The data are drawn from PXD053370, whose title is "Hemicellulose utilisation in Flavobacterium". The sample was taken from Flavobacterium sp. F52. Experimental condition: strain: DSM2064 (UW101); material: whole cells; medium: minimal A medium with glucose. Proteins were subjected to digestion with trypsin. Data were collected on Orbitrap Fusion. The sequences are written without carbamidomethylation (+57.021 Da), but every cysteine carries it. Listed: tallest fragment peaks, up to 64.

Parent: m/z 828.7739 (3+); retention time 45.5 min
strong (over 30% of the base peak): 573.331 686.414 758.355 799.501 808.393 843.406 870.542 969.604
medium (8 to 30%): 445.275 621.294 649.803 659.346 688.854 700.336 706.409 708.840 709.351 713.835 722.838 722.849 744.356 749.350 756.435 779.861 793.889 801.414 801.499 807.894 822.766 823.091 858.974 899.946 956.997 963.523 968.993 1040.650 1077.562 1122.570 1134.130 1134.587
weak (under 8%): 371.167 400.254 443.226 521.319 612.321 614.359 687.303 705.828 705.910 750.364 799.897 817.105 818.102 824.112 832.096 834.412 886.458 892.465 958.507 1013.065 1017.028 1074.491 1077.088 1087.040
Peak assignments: {"870.542": "y8", "686.414": "y6", "758.355": "b14 2+", "843.406": "b16 2+", "799.501": "y7", "573.331": "y5", "969.604": "y9", "808.393": "b15 2+ M+1", "807.894": "b15 2+", "899.946": "b17 2+", "749.350": "b14-H2O 2+", "722.838": "b13 2+", "822.766": "precursor-H2O 3+", "713.835": "b13-H2O 2+", "1040.650": "y10", "621.294": "b12-NH3 2+", "823.091": "precursor-NH3 3+", "801.414": "b7", "1077.562": "b20 2+", "445.275": "y4", "756.435": "y14 2+", "705.910": "y13 2+", "1074.491": "b10", "400.254": "y7 2+", "834.412": "b16-H2O 2+"}
Assignment: LKPFEADN[Deamidated]GTPSWAVALLQNIAK
P(correct): 95%
Runners-up: none in contention
Modifications: deamidation on N8 | Mass error: -2.5 ppm | Matched intensity: 65% | Bond coverage: 11 of 22 | Neutral mass: 2483.300 Da